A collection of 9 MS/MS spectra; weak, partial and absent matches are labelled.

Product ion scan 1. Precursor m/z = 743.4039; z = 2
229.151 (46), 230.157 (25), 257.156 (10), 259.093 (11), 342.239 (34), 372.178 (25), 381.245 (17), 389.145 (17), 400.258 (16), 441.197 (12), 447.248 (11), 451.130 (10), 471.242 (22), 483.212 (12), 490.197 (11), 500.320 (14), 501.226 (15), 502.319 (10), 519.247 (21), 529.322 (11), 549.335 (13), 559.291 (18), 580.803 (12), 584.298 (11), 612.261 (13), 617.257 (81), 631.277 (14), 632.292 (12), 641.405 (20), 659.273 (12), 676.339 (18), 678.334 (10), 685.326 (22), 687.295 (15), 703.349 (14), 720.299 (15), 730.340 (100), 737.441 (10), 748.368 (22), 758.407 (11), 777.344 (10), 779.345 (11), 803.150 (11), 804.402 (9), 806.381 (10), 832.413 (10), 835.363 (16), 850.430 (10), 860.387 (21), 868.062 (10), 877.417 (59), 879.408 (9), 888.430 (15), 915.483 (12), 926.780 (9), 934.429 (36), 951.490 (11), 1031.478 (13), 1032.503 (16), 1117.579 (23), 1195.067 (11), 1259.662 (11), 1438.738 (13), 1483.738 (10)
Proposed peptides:
#1 VMQEEIFGPILPI: 50%
#2 VMQEEIFGPILPL: 50%
Leucine and isoleucine cannot be told apart here.
Assigned peaks, assuming the first:
229.151 → y2
342.239 → y3
381.245 → internal GPIL
389.145 → internal MQE
519.247 → internal EEIF
617.257 → b5
730.340 → b6
860.387 → b7-NH3
877.417 → b7
934.429 → b8
1031.478 → b9

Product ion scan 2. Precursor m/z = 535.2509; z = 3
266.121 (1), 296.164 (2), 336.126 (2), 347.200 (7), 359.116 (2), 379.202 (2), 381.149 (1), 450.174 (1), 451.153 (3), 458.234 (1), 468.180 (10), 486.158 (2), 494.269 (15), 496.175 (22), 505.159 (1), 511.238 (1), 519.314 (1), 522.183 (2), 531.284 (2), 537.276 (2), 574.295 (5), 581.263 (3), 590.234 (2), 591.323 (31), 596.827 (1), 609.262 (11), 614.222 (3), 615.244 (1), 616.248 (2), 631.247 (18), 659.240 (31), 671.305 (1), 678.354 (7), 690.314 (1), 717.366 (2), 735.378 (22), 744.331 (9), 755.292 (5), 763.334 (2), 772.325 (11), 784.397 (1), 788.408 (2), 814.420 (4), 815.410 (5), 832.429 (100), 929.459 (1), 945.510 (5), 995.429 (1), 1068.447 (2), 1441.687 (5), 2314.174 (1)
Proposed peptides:
#1 YN[Deamidated]DQHIPGSPFTAR: 90%
#2 YNDQ[Deamidated]HIPGSPFTAR: 10%
The fragments leave the site open.
Share of listed intensity explained: 82%
Protein: Filamin-A (Flna, Q8BTM8)
Assigned peaks, assuming the first:
266.121 → internal QH
296.164 → y5++
347.200 → y3
359.116 → internal N[Deamidated]DQ
381.149 → internal DQH
494.269 → y4
496.175 → internal N[Deamidated]DQH
505.159 → b4-NH3
522.183 → b4
574.295 → y5-NH3
591.323 → y5
631.247 → a5
659.240 → b5
678.354 → y6
717.366 → y7-H2O
735.378 → y7
744.331 → a6
755.292 → b6-NH3
772.325 → b6
814.420 → y8-H2O
815.410 → y8-NH3
832.429 → y8
945.510 → y9
995.429 → b9-H2O

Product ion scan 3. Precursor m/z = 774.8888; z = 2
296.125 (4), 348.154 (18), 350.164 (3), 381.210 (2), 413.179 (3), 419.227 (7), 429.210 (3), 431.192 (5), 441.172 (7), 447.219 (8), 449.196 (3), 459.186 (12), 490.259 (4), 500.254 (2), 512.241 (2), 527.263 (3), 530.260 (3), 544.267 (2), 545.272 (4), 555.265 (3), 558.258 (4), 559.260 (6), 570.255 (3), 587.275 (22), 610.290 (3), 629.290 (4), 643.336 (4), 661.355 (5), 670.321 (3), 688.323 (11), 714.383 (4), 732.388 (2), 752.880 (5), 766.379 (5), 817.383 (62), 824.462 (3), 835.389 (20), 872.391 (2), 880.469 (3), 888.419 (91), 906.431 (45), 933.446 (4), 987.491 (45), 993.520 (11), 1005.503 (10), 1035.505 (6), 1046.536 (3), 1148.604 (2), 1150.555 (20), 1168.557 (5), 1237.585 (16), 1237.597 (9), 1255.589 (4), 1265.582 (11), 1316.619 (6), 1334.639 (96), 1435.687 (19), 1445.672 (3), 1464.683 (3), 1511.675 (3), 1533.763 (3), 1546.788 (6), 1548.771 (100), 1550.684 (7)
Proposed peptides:
#1 ITPSYVAFT[Dehydrated]PEGER: 50%
#2 anything else: 50%
Assigned peaks:
348.154 → internal PSY
381.210 → b4-H2O
570.255 → y5-NH3
587.275 → y5
610.290 → y11-H2O++
661.355 → b6
670.321 → y6
714.383 → b7-H2O
732.388 → b7
766.379 → precursor-NH3++
817.383 → y7
888.419 → y8
987.491 → y9
1150.555 → y10
1237.585 → y11
1316.619 → y12-H2O
1334.639 → y12
1435.687 → y13
1548.771 → precursor

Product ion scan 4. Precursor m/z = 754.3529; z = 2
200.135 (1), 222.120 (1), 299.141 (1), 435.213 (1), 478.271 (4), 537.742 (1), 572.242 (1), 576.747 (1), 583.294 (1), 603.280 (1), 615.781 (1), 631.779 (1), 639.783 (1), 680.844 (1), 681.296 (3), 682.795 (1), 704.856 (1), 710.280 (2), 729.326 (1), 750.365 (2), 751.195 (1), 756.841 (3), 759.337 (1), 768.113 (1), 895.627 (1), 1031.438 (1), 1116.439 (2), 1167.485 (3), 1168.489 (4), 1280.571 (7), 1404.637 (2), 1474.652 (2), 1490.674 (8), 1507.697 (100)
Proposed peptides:
#1 NIIHGSDSVESAEK plus a sodium ion in place of a proton (+21.982 Da), site not determined: 40%
#2 anything else: 60%
Assigned peaks:
478.271 → b4
537.742 → b10++
631.779 → y12-H2O++
681.296 → b13++
759.337 → b7
1167.485 → y11
1168.489 → y11 isotope
1280.571 → y12
1507.697 → precursor

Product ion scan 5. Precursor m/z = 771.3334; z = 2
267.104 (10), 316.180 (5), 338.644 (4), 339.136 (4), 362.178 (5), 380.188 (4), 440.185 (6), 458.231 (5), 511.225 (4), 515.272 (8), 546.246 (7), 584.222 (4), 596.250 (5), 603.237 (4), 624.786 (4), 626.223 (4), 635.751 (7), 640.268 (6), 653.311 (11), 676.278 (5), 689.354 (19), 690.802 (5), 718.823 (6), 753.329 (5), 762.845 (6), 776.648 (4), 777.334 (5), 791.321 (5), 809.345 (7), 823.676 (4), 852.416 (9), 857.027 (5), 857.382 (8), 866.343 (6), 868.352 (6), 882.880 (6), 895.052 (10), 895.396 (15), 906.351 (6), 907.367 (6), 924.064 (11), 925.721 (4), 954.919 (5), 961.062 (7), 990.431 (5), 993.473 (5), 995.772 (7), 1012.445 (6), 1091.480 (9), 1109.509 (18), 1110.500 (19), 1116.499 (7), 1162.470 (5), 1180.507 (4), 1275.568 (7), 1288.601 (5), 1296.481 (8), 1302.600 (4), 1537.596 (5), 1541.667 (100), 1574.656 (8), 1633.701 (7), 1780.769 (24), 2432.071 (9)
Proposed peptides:
#1 HELQANC[Carbamidomethyl]YEEVK with a sodium ion in place of a proton (+21.982 Da) (unlocalised): 40%
#2 anything else: 60%
Assigned peaks:
267.104 → b2
362.178 → b3-H2O
380.188 → b3
584.222 → b9++
1162.470 → y9
1296.481 → b10

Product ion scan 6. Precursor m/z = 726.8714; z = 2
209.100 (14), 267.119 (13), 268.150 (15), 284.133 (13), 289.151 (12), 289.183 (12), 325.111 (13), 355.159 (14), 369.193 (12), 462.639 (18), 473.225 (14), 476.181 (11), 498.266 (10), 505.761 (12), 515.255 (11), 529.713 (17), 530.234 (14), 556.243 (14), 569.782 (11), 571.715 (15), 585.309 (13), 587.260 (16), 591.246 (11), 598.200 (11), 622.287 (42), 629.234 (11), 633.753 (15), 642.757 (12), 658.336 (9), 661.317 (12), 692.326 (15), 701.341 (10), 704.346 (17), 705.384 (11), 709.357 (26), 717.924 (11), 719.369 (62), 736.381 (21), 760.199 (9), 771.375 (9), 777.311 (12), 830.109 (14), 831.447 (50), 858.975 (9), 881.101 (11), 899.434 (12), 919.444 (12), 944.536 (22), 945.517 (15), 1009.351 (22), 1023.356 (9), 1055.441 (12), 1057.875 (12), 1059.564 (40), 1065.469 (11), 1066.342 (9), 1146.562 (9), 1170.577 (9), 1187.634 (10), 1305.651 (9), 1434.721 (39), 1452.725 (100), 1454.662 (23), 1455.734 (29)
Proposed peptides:
#1 GAHQN[Deamidated]IIPSSTGAAK: 65%
#2 anything else: 35%
Assigned peaks:
289.183 → y3
585.309 → y12-H2O++
622.287 → b6
701.341 → y8-NH3
831.447 → y9
919.444 → b9
944.536 → y10
1059.564 → y11
1146.562 → b12-H2O
1170.577 → y12-NH3
1187.634 → y12
1452.725 → precursor

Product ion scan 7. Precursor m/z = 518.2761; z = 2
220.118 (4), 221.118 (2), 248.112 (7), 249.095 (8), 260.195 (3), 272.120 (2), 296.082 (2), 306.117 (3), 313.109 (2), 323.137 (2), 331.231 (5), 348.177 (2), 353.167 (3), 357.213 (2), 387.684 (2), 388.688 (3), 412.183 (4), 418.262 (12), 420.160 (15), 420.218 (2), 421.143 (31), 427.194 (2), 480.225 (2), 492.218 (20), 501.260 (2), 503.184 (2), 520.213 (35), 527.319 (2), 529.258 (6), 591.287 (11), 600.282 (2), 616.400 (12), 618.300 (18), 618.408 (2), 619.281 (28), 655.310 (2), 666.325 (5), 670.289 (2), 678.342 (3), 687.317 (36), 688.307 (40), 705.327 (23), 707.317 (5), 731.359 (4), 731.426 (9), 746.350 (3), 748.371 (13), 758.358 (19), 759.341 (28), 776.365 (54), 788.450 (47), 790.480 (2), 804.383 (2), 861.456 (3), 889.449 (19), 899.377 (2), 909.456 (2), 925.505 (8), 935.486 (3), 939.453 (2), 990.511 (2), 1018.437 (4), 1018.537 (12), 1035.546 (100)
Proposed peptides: no reliable match

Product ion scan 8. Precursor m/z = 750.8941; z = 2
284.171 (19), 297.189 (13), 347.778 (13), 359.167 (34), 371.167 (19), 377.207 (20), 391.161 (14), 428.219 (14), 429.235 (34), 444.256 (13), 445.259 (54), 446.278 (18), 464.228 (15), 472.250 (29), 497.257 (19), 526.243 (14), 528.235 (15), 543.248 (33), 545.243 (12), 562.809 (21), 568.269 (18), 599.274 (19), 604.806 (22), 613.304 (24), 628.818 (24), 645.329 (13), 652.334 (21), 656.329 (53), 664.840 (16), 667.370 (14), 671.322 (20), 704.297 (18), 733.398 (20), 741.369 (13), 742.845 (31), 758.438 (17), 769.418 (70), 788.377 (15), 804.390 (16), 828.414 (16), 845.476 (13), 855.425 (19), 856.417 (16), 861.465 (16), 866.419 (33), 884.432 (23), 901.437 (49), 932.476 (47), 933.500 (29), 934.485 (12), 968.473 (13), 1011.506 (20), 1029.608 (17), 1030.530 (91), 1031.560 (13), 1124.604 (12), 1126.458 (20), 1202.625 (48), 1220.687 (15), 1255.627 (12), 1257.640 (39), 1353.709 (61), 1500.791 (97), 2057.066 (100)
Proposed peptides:
#1 FPNLPYLIDGSHK: 99%
Share of listed intensity explained: 27%
Cleavage: one end was not made by the enzyme
Assigned peaks:
284.171 → y2
359.167 → b3
428.219 → y4
444.256 → a4
472.250 → b4
543.248 → y5
562.809 → y10-H2O++
628.818 → y11++
656.329 → y6
769.418 → y7
828.414 → b7-NH3
932.476 → y8
1011.506 → y9-H2O
1124.604 → y10-H2O
1353.709 → y12

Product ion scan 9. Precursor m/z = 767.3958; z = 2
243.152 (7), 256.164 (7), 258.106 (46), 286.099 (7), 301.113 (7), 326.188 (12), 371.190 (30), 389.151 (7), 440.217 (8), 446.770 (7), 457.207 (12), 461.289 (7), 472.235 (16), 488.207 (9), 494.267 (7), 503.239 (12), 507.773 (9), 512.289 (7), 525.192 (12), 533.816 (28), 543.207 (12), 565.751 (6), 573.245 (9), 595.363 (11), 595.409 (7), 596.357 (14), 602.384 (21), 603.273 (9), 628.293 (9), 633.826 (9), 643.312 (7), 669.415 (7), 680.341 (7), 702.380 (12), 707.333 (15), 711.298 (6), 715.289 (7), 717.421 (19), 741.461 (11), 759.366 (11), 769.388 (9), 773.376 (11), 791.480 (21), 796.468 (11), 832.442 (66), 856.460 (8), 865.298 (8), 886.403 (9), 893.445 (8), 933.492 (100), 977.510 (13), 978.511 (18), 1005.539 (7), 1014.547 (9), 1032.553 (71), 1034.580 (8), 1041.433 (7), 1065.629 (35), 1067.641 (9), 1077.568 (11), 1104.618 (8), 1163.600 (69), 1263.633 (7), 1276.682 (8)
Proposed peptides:
#1 DAALMVTN[Deamidated]DGATILK: 99%
Share of listed intensity explained: 46%
Protein: T-complex protein 1 subunit beta (Cct2, P80314)
Assigned peaks:
256.164 → internal AAL
258.106 → b3
371.190 → b4
507.773 → y10-H2O++
602.384 → y6
717.421 → y7
832.442 → y8
933.492 → y9
1014.547 → y10-H2O
1032.553 → y10
1163.600 → y11
1276.682 → y12

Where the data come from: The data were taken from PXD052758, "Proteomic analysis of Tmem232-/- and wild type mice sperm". Sample species: Mus musculus. Proteins were digested with trypsin. Instrument used: timsTOF Pro. These are deconvoluted peaks, so an ion of higher charge, the precursor included, can appear at its 1+ m/z.